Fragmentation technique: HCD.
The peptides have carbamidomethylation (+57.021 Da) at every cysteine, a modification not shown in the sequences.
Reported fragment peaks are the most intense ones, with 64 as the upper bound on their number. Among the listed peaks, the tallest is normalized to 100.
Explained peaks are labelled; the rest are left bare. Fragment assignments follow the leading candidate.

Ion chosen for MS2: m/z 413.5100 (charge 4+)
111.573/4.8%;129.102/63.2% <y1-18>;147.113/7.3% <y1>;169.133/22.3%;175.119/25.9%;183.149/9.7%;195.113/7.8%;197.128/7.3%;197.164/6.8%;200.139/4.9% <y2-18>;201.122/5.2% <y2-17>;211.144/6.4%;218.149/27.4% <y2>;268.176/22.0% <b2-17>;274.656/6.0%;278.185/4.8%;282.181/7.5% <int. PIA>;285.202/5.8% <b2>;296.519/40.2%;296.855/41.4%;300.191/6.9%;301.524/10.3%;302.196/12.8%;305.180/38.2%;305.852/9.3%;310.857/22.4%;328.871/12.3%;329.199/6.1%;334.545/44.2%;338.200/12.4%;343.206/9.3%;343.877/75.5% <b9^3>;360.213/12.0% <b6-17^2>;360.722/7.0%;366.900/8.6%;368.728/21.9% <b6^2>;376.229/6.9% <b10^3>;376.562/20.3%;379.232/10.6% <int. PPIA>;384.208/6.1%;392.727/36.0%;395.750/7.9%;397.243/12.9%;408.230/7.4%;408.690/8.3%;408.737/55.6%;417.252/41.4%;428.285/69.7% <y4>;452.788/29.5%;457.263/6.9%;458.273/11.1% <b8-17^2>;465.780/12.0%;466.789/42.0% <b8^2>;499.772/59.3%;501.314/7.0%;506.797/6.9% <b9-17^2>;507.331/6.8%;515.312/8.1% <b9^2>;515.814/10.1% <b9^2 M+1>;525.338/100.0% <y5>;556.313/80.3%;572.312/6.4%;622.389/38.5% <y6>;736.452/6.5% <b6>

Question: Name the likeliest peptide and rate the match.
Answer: KRPEKPVPPPPPIAK
Confidence: high